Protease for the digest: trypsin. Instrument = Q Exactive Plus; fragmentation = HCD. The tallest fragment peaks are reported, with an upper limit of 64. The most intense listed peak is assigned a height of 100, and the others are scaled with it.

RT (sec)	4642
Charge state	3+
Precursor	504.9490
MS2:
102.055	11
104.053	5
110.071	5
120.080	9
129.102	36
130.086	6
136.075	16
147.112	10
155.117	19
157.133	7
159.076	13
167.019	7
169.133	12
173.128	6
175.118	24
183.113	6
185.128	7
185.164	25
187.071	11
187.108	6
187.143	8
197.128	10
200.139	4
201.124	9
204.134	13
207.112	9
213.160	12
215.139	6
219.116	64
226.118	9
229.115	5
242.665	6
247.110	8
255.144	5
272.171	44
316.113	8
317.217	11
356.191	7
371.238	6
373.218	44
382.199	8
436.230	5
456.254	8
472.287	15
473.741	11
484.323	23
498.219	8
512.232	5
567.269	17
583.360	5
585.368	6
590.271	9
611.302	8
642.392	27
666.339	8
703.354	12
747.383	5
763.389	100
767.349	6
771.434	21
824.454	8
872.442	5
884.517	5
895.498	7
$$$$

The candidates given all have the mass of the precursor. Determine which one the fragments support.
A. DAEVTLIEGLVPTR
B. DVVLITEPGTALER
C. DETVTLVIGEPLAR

A, i.e. DAEVTLIEGLVPTR.

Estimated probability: 98%
Fragment annotation: 102.055 [E immonium], 159.076 [a2], 175.118 [y1], 187.071 [b2], 316.113 [b3], 356.191 [y3-NH3], 373.218 [y3], 472.287 [y4], 498.219 [b5-H2O], 585.368 [y5], 611.302 [b6-H2O], 642.392 [y6], 771.434 [y7], 884.517 [y8]